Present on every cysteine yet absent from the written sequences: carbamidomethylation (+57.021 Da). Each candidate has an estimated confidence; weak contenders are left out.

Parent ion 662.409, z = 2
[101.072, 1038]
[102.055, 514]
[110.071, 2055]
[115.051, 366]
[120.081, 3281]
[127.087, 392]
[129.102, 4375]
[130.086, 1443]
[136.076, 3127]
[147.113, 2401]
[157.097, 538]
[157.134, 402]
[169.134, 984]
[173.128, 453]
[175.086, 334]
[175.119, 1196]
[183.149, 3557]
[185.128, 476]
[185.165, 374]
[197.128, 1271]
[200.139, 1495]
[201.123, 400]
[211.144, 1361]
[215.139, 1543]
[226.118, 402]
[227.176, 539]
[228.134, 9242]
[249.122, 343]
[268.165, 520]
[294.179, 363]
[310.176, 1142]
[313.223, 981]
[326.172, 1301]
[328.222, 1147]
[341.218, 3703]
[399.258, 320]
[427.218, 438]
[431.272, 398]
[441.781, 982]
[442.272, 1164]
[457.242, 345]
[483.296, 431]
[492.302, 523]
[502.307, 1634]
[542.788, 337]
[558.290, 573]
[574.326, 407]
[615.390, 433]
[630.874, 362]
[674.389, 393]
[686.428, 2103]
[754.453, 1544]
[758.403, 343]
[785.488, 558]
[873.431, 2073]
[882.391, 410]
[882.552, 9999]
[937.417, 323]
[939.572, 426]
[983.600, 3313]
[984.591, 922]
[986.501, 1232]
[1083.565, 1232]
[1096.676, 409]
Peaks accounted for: [(147.113, "y1"), (431.272, "y4"), (502.307, "y5"), (615.390, "y6"), (686.428, "y7"), (785.488, "y8"), (882.552, "y9"), (441.781, "y9(2+)"), (983.600, "y10"), (492.302, "y10(2+)"), (1096.676, "y11"), (115.051, "b1"), (228.134, "b2"), (341.218, "b3"), (442.272, "b4"), (129.102, "y1-H2O"), (130.086, "y1-NH3"), (483.296, "y10-H2O(2+)"), (200.139, "a2"), (313.223, "a3"), (157.134, "int AI-CO"), (169.134, "int PV-CO"), (185.128, "int AI"), (197.128, "int PV"), (215.139, "int LT"), (227.176, "int LL"), (268.165, "int PVA"), (328.222, "int LLT")]
Plausible peptides:
1. [Carbamyl]-ALLTPVAIAAGRK (confidence 0.99)
Matched intensity: 61%; Backbone bonds with an ion: 10 of 12; Protein match: Glutathione reductase, mitochondrial (GSR, P00390); Position in protein: 380-392; Order taken from the database: A10-R12

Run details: Biological source: Homo sapiens. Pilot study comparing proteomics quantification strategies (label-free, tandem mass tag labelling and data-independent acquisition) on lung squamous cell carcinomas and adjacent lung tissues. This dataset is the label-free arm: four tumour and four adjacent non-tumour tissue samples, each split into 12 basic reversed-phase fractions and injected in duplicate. Tissue protein digested; peptides fractionated by basic reversed-phase LC into 12 fractions; label-free LC-MS/MS on Q Exactive (data-dependent acquisition), duplicate injections. Sample conditions: material: lung tissue; clinical group: lung squamous cell carcinoma tumor; method: label-free LC-MS/MS, Q Exactive, basic reversed-phase fractionation; fraction: bRPLC fraction 03. Protease used: trypsin. The fragments were produced by HCD.